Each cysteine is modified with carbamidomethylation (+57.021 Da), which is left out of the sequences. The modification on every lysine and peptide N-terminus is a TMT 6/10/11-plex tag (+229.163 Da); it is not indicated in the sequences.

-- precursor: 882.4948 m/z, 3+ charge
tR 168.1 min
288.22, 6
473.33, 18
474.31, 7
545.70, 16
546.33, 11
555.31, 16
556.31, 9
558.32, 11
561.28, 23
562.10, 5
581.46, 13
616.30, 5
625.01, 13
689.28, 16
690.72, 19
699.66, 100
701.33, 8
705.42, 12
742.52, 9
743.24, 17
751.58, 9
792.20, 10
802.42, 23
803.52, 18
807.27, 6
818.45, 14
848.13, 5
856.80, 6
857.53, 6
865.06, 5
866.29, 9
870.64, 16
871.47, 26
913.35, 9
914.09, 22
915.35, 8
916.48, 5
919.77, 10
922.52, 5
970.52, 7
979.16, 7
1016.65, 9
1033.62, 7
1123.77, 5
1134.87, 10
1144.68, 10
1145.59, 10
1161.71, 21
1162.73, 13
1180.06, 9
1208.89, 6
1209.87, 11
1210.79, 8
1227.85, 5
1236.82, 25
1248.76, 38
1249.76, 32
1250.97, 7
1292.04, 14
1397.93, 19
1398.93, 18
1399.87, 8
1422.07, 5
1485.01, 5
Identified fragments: {"y2": 288.22, "b3": 558.32, "y4": 561.28, "y4 M+1": 562.10, "b9^2+": 581.46, "b10^2+": 625.01, "y5": 689.28, "y12^2+": 699.66, "b4": 705.42, "b13-18^2+": 742.52, "y13^2+": 743.24, "b13^2+": 751.58, "y6": 802.42, "y15^2+": 807.27, "b5": 818.45, "b15^2+": 866.29, "y7": 915.35, "y7 M+1": 916.48, "b6": 919.77, "b16^2+": 922.52, "b17^2+": 979.16, "y8": 1016.65, "b7": 1033.62, "y9": 1144.68, "b9": 1161.71, "b9 M+1": 1162.73, "b20^2+": 1180.06, "b10": 1248.76, "b10 M+1": 1249.76, "y12": 1397.93, "y12 M+1": 1398.93}
Candidates, best first: {"NTIFLTNGASPGVQTILQCLIR": "99%"}
Modifications: only the fixed ones; Formula: C114[13C]4H198N31[15N]O34S; Share of listed intensity explained: 58%; Cleavages seen: 14 of 21; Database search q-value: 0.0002; Protein: Alanine transaminase (PAPYR_3344, A0ABQ8UMD4); Location: 140-161; Organism: Paratrimastix pyriformis; Observed mass: 2644.463 Da; Residues whose order the peaks leave open: N1-I3, G8-A9, P11-V13, C19-L20, I21-R22

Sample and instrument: The biological material was derived from Paratrimastix pyriformis. Sample conditions: material: cells; tmt channels: differential centrifugation subcellular fractions (LOPIT). Peptides were generated by digestion with trypsin. Instrument used: Orbitrap Fusion. Fragmentation used: CID. The fragment scans are low resolution (about ±0.5 m/z).